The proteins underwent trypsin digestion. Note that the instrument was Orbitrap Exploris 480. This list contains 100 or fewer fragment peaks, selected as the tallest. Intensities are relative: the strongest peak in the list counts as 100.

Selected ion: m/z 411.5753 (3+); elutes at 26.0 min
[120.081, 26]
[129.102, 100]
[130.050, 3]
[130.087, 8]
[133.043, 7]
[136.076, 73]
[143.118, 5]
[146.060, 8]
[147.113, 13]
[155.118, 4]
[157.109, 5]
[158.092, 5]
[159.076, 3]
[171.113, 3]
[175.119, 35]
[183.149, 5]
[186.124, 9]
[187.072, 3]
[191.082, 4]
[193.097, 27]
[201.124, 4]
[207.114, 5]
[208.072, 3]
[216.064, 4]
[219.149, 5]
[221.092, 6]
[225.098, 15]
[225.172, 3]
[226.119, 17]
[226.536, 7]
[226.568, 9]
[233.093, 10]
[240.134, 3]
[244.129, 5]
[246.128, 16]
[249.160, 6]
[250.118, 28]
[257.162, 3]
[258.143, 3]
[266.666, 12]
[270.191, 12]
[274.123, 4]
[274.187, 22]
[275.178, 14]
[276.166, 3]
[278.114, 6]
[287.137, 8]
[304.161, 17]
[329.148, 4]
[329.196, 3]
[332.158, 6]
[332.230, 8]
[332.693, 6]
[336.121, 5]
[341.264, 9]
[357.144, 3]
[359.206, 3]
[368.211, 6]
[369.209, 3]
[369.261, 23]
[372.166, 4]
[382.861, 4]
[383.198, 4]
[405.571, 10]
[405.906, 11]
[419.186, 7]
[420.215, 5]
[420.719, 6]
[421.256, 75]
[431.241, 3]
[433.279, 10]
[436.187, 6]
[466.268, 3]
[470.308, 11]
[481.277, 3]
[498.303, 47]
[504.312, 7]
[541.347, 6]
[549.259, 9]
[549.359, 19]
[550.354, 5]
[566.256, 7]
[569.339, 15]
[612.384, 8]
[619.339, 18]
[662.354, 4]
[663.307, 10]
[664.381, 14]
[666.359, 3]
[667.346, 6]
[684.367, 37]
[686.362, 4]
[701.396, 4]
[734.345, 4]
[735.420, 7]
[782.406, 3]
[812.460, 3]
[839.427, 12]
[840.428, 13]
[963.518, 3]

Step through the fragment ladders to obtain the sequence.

Charge 3+ and m/z 411.5753 put the neutral mass of the precursor at 1231.704 Da.

y-ion ladder, read starting at the C-terminus, from H2O plus a proton (19.018):
y1 175.119: +156.101 = R
y2 274.187: +99.068 = V
y3 421.256: +147.069 = F
y5 664.381: +243.125 = a gap, perhaps D + K, or R + S
y6 735.420: +71.039 = A
y8 963.518: +228.098 = a gap, perhaps D + L/I, or E + V, or M + P, or N + N
Last y ion to whole peptide (MH+): 269.19 = a gap, perhaps L/I + R

We read the b series from the N-terminus, starting from a proton (1.007):
b2 270.191: +269.184 = a gap, perhaps L/I + R
b3 369.261: +99.070 = V
b4 498.303: +129.042 = E
b5 569.339: +71.036 = A
b6 684.367: +115.028 = D
b7 812.460: +128.093 = K
From the end of the b ladder to the whole peptide (MH+, less water): 402.24 = a gap that this step does not resolve

So far the sequence reads {269.184}VEADKFVR, with masses in place of the unread parts.

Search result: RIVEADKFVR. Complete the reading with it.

269.184: RI, 269.185 by calculation
Peptide mass: 1231.704 Da (calculated).

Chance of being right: 99%
Annotated peaks: 120.081 is F immonium; 157.109 is y1-H2O; 158.092 is y1-NH3; 175.119 is y1; 257.162 is y2-NH3; 266.666 is y4-NH3++; 270.191 is b2; 274.187 is y2; 275.178 is y4++; 276.166 is b5-H2O++; 332.693 is y5++; 341.264 is a3; 359.206 is y6-H2O++; 368.211 is y6++; 369.261 is b3; 405.571 is precursor-H2O+++; 405.906 is precursor-NH3+++; 421.256 is y3; 470.308 is a4; 481.277 is b4-NH3; 498.303 is b4; 541.347 is a5; 569.339 is b5; 664.381 is y5; 666.359 is b6-H2O; 667.346 is b6-NH3; 684.367 is b6; 735.420 is y6; 812.460 is b7; 963.518 is y8